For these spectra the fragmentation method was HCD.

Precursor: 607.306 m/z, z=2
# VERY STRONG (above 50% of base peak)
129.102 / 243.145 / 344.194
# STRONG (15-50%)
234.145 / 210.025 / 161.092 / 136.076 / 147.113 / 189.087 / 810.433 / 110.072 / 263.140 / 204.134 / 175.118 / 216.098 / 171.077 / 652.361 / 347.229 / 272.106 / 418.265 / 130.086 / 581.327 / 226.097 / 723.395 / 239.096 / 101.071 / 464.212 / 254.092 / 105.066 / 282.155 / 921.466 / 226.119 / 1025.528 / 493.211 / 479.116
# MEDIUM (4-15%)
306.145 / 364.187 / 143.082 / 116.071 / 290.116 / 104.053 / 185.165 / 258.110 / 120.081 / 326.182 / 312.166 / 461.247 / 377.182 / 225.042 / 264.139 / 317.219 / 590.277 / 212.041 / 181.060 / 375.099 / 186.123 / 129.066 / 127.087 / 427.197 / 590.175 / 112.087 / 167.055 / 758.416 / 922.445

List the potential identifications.
#1 TSSQSAAYAISK: 0.99

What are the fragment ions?
147.113,y1 +K
234.145,y2 +S
347.229,y3 +I
418.265,y4 +A
581.327,y5 +Y
652.361,y6 +A
723.395,y7 +A
810.433,y8 +S
1025.528,y10 +SQ
189.087,b2 +TS
129.102,y1-H2O
130.086,y1-NH3
921.466,y9-NH3
171.077,b2-H2O
258.110,b3-H2O
161.092,a2
306.145,int. AAY
377.182,int. AAYA
101.071,immonium Q
136.076,immonium Y

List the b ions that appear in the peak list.
b2.

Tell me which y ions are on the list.
y1, y2, y3, y4, y5, y6, y7, y8 and y10.